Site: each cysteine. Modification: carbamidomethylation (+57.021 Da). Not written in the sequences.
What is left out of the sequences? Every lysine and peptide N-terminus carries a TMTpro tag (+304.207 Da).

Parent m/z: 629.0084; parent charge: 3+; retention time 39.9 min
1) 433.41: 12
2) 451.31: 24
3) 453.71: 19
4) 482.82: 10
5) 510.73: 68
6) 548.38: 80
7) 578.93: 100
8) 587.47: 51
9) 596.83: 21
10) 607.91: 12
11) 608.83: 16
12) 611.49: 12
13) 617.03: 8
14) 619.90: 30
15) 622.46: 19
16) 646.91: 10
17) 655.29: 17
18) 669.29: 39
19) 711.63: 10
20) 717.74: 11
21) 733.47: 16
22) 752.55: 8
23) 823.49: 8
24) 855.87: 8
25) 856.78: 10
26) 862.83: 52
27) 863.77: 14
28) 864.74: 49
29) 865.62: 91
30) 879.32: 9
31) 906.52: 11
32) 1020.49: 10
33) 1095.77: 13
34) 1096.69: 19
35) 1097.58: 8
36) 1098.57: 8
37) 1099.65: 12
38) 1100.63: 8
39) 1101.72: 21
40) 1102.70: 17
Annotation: 451.31 -> y1, 548.38 -> y2, 711.63 -> y3, 865.62 -> y5, 622.46 -> b3, 906.52 -> b5, 453.71 -> b5²⁺, 1020.49 -> b6, 510.73 -> b6²⁺, 669.29 -> b9²⁺, 717.74 -> b10²⁺, 578.93 -> b8-H2O²⁺, 433.41 -> y5²⁺ or y1-H2O, 1099.65 -> y7-NH3 or b7-H2O
Candidate: TTDFHNPGYPK
Match probability: 0.99
Other contenders: n/a
Elemental formula: C74[13C]14H131N17[15N]4O24
Calculated monoisotopic mass: 1884.0027 Da
Precursor error: +0.4 ppm
Share of listed intensity explained: 53%
Backbone bonds with an ion: 6 of 10
Protein: Protein FAM83D (FAM83D, Q9H4H8)
Residues: 499-509
Taxon: Homo sapiens

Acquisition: Taxon: Homo sapiens. Experimental condition: strain: HEK293T; material: cell lysate, soluble fraction after heating; treatment: thermal gradient 42-62 °C (PISA); fraction: 3. The protein sample was treated with trypsin for digestion. Tandem mass spectra were obtained on Orbitrap Eclipse by means of CID fragmentation. Fragment masses are of low resolution, good to about 0.5 m/z.